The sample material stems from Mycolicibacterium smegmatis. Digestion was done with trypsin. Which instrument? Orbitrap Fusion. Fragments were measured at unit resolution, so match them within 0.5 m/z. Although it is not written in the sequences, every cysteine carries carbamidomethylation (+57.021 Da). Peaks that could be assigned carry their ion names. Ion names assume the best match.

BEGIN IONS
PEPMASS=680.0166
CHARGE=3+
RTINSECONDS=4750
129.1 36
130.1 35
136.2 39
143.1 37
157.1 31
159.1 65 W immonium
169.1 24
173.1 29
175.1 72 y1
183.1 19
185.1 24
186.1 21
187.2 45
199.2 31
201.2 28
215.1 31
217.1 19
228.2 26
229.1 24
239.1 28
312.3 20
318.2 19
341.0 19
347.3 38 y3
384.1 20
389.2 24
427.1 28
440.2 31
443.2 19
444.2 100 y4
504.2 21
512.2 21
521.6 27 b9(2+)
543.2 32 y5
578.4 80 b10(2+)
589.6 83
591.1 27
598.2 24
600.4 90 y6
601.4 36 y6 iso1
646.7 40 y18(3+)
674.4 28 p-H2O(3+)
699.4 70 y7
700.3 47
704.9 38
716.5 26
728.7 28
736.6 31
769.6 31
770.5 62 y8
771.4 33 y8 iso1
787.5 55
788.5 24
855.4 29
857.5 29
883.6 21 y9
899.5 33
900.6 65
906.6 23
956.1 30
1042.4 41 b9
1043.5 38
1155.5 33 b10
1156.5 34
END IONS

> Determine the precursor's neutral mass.
With 1.00728 as the proton mass, (m/z − 1.00728) × 3 = 2037.028 Da.

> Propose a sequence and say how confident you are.
TREPGGEWELLAVGVPGDR
Estimated confidence: secure

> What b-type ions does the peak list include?
b9 and b10.

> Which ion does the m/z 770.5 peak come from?
m/z 770.5 is labelled y8, which refers to the last 8 residues (AVGVPGDR), charge 1+.

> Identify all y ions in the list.
y1, y3, y4, y5, y6, y7, y8, y9 and y18.

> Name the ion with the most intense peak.
Ion: y4. m/z: 444.2. Corresponds to the last 4 residues (PGDR), charge 1+.